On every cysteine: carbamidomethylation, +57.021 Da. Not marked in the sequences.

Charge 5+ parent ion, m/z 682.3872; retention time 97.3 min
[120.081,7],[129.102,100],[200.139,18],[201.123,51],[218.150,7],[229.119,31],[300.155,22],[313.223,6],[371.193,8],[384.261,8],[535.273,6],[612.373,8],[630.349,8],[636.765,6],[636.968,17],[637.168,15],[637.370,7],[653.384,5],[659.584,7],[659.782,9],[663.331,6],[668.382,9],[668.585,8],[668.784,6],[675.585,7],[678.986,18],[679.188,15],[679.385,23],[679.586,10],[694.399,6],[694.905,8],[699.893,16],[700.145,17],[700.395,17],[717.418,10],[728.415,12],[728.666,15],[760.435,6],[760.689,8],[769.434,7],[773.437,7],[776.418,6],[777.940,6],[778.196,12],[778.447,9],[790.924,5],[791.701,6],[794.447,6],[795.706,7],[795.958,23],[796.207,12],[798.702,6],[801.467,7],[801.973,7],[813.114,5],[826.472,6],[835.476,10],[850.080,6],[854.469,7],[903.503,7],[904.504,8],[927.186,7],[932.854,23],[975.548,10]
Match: DLAAKIPLLRDDEEKVTLKNAVAKLQESTKA
Confidence: 0.99
Modifications: none
Molecular formula: C149H259N41O49
Cleavages seen: 15 of 30
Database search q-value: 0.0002
Precursor neutral mass: 3406.900 Da
Identified fragments: 200.139 [y2-H2O], 201.123 [a2], 218.150 [y2], 229.119 [b2], 300.155 [b3], 313.223 [int(AKI)], 371.193 [b4], 384.261 [int(LAAK)], 535.273 [y5], 612.373 [b6], 630.349 [y12++], 636.765 [y29^5], 636.968 [y29^5 iso1], 637.168 [y29^5 iso2], 637.370 [y29^5 iso3], 653.384 [y18+++], 663.331 [y6], 678.986 [p-NH3^5], 679.188 [p-NH3^5 iso1], 679.385 [p-NH3^5 iso2], 679.586 [p-NH3^5 iso3], 694.399 [y13++], 694.905 [y13++ iso1], 776.418 [y7], 801.467 [y15++], 801.973 [y15++ iso1], 835.476 [b23+++], 854.469 [b15++], 904.504 [y8], 932.854 [y25+++], 975.548 [y9]

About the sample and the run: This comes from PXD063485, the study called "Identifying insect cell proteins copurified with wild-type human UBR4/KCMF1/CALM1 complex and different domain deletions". Sampled organism(s): Trichoplusia ni. The sample: strain: High Five cells; material: purified recombinant human UBR4/KCMF1/CALM1 complex with copurified insect proteins; extract: HisTrap affinity and size-exclusion purification. The protease used was Asp-N. Spectra were acquired by HCD fragmentation; the instrument was Orbitrap Exploris 480.